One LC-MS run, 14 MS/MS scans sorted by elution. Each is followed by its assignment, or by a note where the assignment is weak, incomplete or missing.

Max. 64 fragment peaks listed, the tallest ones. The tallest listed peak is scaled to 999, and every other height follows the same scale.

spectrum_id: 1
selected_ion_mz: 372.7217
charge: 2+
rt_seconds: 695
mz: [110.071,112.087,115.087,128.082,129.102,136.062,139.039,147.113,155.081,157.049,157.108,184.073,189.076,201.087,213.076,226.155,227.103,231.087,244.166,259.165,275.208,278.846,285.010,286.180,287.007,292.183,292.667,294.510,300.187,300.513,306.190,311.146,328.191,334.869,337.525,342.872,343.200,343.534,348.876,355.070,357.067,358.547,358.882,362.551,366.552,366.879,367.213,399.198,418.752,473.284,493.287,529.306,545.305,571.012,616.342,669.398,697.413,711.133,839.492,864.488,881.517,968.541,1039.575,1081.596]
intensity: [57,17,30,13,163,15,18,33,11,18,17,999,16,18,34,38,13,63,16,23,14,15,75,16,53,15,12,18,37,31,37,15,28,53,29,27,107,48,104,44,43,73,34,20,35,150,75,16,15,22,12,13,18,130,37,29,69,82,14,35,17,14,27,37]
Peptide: KAAGAGAAK
ID confidence: toss-up, 45%
Other contenders: none
Marked peaks: 147.113: y1 | 545.305: y7 | 616.342: y8 | 129.102: y1-H2O

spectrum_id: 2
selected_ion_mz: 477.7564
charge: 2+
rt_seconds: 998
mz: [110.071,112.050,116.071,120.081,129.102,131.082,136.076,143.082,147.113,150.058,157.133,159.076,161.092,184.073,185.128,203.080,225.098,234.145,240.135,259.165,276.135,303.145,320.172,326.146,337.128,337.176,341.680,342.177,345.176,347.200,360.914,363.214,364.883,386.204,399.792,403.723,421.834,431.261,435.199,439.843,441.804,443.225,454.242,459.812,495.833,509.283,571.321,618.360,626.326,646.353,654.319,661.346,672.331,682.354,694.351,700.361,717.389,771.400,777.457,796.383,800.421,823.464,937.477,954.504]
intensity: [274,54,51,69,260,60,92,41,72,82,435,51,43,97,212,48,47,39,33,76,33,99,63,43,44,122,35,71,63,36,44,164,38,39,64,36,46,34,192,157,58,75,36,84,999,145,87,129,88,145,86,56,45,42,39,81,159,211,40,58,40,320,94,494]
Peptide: unknown

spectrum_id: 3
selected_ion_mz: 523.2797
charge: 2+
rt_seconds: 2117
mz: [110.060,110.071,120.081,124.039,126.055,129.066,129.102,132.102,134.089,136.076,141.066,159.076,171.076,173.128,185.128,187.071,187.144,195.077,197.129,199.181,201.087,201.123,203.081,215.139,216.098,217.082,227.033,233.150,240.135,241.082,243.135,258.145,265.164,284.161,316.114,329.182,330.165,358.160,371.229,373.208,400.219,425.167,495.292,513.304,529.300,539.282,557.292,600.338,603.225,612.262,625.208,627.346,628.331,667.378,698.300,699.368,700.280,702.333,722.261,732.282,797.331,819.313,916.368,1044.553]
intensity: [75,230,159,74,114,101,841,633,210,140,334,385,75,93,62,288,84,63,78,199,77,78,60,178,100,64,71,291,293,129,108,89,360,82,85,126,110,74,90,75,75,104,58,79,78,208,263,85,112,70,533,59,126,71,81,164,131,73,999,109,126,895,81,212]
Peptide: GEEKLAANTL
ID confidence: near certain, 99%
Other contenders: none
Marked peaks: 132.102: y1 | 233.150: y2 | 187.071: b2 | 316.114: b3 | 557.292: b5 | 628.331: b6 | 699.368: b7 | 215.139: y2-H2O | 329.182: y3-H2O | 330.165: y3-NH3 | 400.219: y4-H2O | 539.282: b5-H2O | 159.076: a2 | 529.300: a5 | 600.338: a6 | 371.229: int EKL

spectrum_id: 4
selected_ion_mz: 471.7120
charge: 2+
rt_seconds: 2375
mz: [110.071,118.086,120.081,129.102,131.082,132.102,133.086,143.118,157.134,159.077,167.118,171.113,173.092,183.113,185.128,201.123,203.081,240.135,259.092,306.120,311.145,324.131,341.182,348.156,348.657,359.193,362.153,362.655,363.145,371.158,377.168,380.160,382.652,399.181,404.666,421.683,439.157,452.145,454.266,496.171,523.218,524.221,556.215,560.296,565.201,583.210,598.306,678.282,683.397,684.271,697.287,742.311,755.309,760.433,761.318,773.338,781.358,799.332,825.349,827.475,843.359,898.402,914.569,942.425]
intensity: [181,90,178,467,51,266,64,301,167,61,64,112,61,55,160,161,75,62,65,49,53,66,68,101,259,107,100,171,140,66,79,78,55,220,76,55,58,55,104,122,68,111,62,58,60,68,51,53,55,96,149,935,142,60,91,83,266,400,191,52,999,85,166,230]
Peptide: GEHDGSLDL
ID confidence: very likely, 90%
Other contenders: none
Marked peaks: 132.102: y1 | 324.131: b3 | 439.157: b4 | 583.210: b6 | 306.120: b3-H2O | 565.201: b6-H2O | 678.282: b7-H2O | 159.077: a2 | 110.071: imm H

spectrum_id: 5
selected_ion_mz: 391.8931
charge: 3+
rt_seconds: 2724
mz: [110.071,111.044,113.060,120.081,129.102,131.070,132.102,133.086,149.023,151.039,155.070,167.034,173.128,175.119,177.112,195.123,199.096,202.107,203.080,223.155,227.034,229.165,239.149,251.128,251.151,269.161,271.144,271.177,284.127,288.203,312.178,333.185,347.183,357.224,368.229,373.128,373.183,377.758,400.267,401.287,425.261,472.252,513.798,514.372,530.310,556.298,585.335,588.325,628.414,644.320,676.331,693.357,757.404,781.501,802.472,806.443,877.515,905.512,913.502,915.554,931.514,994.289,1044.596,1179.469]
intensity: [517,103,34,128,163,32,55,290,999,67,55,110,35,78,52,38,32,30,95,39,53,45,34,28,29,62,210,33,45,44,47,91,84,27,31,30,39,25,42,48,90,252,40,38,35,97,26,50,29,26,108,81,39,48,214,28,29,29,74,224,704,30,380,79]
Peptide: RVWNHIVHL
ID confidence: very likely, 90%
Other contenders: none
Marked peaks: 132.102: y1 | 269.161: y2 | 368.229: y3 | 556.298: b4 | 693.357: b5 | 347.183: b5 2+ | 806.443: b6 | 905.512: b7 | 251.151: y2-H2O | 239.149: b2-NH3 | 120.081: b2-NH3 2+ | 676.331: b5-NH3 | 877.515: a7 | 110.071: imm H

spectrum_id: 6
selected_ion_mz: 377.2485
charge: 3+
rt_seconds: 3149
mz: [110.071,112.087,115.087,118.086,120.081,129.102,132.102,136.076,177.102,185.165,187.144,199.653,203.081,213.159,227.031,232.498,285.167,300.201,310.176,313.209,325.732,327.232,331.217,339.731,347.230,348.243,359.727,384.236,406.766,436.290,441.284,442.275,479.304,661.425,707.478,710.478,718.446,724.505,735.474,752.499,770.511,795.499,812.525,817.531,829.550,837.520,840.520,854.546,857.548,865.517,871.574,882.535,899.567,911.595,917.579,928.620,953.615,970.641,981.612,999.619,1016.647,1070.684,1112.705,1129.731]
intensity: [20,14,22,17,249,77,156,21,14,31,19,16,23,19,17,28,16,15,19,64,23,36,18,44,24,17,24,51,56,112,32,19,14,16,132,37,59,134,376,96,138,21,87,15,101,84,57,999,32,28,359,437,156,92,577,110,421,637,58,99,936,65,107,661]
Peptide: RRLIRGFVL
ID confidence: very likely, 90%
Other contenders: none
Marked peaks: 132.102: y1 | 817.531: y7 | 313.209: b2 | 348.243: b5 2+ | 752.499: b6 | 899.567: b7 | 213.159: y2-H2O | 339.731: b5-NH3 2+ | 735.474: b6-NH3 | 882.535: b7-NH3 | 441.284: b7-H2O 2+ | 981.612: b8-NH3 | 724.505: a6 | 871.574: a7 | 1129.731: prec | 112.087: imm R-NH3 | 120.081: imm F

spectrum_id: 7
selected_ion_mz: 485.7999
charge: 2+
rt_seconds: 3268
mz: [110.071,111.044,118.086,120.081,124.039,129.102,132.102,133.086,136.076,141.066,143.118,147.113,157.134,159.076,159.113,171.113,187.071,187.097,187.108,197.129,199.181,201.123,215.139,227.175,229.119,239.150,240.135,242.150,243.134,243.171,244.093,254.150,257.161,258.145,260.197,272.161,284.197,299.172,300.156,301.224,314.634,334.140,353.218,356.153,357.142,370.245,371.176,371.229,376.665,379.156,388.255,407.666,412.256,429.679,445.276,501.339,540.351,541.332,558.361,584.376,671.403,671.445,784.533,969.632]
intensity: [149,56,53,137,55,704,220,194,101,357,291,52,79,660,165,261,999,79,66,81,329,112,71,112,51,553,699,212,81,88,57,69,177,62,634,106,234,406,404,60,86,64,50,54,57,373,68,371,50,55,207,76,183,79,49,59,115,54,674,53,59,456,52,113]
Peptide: GEIIGIQKL
ID confidence: near certain, 99%
Other contenders: none
Marked peaks: 132.102: y1 | 260.197: y2 | 388.255: y3 | 501.339: y4 | 558.361: y5 | 671.445: y6 | 784.533: y7 | 187.071: b2 | 300.156: b3 | 243.171: y2-NH3 | 370.245: y3-H2O | 371.229: y3-NH3 | 541.332: y5-NH3 | 159.076: a2 | 272.161: a3 | 284.197: int IIG | 299.172: int GIQ | 412.256: int IGIQ

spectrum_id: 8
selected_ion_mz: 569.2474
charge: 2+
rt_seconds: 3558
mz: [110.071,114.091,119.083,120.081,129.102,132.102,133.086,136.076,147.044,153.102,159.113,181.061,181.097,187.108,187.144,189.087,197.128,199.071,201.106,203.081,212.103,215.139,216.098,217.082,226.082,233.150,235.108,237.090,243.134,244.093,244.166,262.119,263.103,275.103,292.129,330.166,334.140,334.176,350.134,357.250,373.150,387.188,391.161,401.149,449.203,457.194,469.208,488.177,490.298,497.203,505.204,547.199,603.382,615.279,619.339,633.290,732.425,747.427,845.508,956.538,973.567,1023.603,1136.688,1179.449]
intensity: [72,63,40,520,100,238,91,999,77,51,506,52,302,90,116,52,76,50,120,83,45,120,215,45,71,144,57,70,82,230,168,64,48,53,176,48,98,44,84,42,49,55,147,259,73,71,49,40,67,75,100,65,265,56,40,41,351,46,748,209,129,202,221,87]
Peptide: NEFNPMGDTL
ID confidence: very likely, 95%
Other contenders: none
Marked peaks: 132.102: y1 | 233.150: y2 | 633.290: y6 | 244.093: b2 | 391.161: b3 | 505.204: b4 | 114.091: y1-H2O | 215.139: y2-H2O | 330.166: y3-H2O | 387.188: y4-H2O | 615.279: y6-H2O | 226.082: b2-H2O | 373.150: b3-H2O | 488.177: b4-NH3 | 216.098: a2 | 401.149: int PMGD | 120.081: imm F
Probably mixed in: YQLELRTTL/2 at m/z 568.82, with 292.129: b2 | 490.298: y4 | 603.382: y5 | 732.425: y6 | 845.508: y7 | 973.567: y8

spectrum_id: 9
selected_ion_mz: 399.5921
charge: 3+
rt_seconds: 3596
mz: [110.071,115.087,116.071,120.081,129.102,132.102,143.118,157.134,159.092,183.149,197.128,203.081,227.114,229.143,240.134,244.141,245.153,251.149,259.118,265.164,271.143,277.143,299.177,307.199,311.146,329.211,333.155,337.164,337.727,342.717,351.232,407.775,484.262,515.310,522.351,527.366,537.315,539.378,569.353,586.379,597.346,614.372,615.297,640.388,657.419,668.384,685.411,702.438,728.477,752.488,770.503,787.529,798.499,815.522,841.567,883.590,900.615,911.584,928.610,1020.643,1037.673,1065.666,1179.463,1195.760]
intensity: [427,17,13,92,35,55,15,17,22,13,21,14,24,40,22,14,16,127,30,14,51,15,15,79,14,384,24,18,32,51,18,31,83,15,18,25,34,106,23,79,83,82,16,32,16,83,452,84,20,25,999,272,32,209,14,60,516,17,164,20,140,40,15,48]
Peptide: RLLRYLIHL
ID confidence: very likely, 95%
Other contenders: none
Marked peaks: 132.102: y1 | 539.378: b4 | 702.438: b5 | 815.522: b6 | 928.610: b7 | 1065.666: b8 | 251.149: y2-H2O | 522.351: b4-NH3 | 685.411: b5-NH3 | 342.717: b5-H2O 2+ | 798.499: b6-NH3 | 911.584: b7-NH3 | 787.529: a6 | 900.615: a7 | 1037.673: a8 | 110.071: imm H

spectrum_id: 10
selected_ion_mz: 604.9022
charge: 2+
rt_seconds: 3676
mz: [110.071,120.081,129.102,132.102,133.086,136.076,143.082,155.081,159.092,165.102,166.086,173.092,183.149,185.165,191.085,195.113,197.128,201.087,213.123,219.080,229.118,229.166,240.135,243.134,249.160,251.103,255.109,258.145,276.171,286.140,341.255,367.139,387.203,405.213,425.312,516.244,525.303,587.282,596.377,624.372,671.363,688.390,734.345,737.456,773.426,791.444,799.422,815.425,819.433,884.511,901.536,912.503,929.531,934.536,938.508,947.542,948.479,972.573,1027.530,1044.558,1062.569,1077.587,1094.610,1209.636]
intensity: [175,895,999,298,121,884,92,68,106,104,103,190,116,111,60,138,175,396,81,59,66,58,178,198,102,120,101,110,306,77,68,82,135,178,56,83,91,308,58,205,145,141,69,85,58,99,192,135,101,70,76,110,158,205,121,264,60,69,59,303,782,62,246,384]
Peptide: none found
Several fragments fit a peptide of similar m/z: DRFLRQLDF/2 at m/z 605.32, with 166.086: y1 | 688.390: b5 | 791.444: y6 | 929.531: b7 | 938.508: y7 | 1044.558: b8 | 1094.610: y8

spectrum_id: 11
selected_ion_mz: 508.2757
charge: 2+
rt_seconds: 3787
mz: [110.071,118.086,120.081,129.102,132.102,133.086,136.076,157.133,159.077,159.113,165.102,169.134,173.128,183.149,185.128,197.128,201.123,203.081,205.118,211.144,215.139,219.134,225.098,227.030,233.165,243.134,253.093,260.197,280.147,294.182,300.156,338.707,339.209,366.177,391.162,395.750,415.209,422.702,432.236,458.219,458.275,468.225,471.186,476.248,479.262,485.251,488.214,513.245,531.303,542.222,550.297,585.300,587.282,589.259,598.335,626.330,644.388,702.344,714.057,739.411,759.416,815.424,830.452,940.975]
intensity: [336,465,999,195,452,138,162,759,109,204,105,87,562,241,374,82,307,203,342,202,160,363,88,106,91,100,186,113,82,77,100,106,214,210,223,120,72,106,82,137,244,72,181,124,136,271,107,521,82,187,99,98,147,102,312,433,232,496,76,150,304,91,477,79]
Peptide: not identified

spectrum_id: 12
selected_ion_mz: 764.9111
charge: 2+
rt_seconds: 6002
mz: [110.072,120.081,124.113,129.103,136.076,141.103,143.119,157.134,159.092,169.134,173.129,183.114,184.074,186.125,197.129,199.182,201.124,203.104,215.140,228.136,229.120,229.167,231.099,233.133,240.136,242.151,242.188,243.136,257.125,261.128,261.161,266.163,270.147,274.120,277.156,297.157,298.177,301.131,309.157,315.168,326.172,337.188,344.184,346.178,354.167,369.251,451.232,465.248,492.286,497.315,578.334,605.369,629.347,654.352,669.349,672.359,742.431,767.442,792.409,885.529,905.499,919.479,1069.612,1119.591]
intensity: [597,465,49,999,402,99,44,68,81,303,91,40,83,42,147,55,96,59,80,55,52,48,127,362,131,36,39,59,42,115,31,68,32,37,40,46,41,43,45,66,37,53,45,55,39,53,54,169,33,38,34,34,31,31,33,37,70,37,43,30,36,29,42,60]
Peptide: not identified

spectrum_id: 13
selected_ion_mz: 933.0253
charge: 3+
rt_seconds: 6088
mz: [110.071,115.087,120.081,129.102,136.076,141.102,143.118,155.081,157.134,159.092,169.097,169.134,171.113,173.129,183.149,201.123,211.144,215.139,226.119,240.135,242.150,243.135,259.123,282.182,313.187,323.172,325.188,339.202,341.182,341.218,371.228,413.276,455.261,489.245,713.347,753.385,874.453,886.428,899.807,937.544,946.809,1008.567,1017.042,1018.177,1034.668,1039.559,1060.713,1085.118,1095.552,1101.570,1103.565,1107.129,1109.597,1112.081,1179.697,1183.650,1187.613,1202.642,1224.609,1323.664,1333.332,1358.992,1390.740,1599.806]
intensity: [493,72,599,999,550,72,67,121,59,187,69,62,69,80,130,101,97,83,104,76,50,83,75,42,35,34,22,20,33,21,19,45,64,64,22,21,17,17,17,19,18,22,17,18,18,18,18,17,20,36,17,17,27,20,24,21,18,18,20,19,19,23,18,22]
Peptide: no peptide assigned

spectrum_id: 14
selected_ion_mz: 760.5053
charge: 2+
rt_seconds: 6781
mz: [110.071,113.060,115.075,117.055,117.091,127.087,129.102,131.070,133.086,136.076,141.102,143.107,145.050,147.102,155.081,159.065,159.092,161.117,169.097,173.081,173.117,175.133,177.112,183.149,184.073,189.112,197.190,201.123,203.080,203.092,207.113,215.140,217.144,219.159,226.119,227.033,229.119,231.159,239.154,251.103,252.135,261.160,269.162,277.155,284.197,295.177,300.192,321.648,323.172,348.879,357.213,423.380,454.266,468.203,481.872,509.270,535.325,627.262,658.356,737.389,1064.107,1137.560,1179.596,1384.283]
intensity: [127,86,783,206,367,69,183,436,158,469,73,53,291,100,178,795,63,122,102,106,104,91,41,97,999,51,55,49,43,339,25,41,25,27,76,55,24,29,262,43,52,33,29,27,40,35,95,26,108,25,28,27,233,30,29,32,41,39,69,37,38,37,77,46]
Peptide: unassigned

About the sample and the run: Taxon: Homo sapiens. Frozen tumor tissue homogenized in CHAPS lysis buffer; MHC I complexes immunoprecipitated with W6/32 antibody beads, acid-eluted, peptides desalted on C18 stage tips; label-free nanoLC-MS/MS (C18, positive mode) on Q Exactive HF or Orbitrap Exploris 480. Conditions of this sample: material: lung tumor tissue; clinical group: non-small cell lung carcinoma; extract: MHC class I immunoprecipitation (W6/32), eluted peptides. The peptides went into the measurement without being digested by a protease.